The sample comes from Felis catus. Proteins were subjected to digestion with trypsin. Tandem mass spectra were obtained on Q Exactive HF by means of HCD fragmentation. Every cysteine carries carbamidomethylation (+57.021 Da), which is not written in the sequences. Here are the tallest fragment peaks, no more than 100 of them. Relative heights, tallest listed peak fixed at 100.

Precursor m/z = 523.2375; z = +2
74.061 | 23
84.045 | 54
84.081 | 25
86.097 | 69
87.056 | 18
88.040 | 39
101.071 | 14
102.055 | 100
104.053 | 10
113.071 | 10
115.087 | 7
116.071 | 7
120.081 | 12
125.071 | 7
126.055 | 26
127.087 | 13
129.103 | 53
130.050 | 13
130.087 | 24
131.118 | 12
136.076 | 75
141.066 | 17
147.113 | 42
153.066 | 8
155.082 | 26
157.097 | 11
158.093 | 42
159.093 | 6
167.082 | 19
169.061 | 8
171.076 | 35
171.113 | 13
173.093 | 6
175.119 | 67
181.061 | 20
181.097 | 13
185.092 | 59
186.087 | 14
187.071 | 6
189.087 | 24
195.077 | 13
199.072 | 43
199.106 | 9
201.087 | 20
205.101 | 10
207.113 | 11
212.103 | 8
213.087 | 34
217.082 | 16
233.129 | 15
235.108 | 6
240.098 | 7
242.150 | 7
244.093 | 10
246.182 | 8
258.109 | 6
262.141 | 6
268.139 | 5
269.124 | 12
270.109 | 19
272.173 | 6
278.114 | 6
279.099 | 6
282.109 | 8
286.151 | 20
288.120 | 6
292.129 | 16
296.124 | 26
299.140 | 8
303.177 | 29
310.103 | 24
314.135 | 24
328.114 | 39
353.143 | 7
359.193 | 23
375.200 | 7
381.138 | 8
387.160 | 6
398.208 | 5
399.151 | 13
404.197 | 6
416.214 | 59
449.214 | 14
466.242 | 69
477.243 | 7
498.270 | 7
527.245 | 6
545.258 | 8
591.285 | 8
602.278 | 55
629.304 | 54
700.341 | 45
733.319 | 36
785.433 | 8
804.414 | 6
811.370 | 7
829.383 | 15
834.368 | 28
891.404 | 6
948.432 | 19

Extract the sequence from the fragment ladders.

Precursor at m/z 523.2375 and 2+, hence neutral mass 1044.460 Da.

y series, C-terminal residue first, counted from water plus a proton (19.018):
y1 175.119: +156.101 = R
y2 303.177: +128.058 = Q
y3 466.242: +163.065 = Y
y4 629.304: +163.062 = Y
y5 700.341: +71.037 = A
y6 829.383: +129.042 = E
What is left from the last y ion to MH+: 216.08 = a gap, perhaps D + T, or E + S

Together the steps give [216.08 Da]EAYYQR, with each open stretch written as its mass.

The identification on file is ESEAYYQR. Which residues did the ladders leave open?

216.08 Da is ES, whose residues add up to 216.075.
Whole peptide: calculated 1044.451 Da, measured 1044.460.

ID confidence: 0.99
Fragment assignments:
175.119  y1
303.177  y2
466.242  y3
629.304  y4
700.341  y5
829.383  y6
217.082  b2
158.093  y1-NH3
286.151  y2-NH3
449.214  y3-NH3
811.370  y6-H2O
199.072  b2-H2O
328.114  b3-H2O
399.151  b4-H2O
102.055  a1
189.087  a2
270.109  internal SEA-H2O
288.120  internal SEA
84.045  E-H2O immonium
101.071  Q immonium
136.076  Y immonium